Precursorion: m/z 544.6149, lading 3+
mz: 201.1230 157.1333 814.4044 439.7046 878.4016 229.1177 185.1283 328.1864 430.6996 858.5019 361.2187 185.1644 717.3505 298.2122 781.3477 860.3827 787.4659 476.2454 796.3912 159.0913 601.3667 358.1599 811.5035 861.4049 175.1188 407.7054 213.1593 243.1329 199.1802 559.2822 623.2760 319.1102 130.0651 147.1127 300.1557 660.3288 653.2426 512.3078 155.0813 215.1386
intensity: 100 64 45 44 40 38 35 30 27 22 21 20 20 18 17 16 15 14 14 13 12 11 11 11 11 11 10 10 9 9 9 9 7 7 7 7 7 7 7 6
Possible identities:
#1 AILVDLEPGTM[+15.9949]DSVR (prob. 90%)
#2 ALLVDLEPGTM[+15.9949]DSVR (prob. 10%)
I/L variants: identical fragment masses.
Modified residues: oxidation on M11; Theoretical neutral mass: 1630.8236 Da; Mass error: -0.5 ppm; Share of listed intensity explained: 62%; Bonds covered: 9 of 14; Measured neutral mass: 1630.823 Da
What each peak is, assuming the first: internal PG at 155.0813, a2 at 157.1333, y1 at 175.1188, b2 at 185.1283, internal LV-CO at 185.1644, internal LV at 213.1593, internal LE-CO at 215.1386, internal LE at 243.1329, b3 at 298.2122, internal LVD at 328.1864, internal DLE at 358.1599, y3 at 361.2187, y8-CH4SO++ at 407.7054, y8-H2O++ at 430.6996, y8++ at 439.7046, y4 at 476.2454, b5 at 512.3078, y5-CH4SO at 559.2822, y5 at 623.2760, y6-CH4SO at 660.3288, y7-CH4SO at 717.3505, y7 at 781.3477, y8-CH4SO at 814.4044, y8 at 878.4016
Probably co-isolated: DLASVNNLLK, 2+, precursor 543.81. Ions: y1 at 147.1127, b2 at 229.1177, b3 at 300.1557, y5 at 601.3667, y7 at 787.4659, y8 at 858.5019

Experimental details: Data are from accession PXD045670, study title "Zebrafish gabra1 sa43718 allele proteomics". This sample is of Danio rerio origin. Experimental condition: material: whole brain homogenate. For digestion, trypsin was used. The data come from Q Exactive.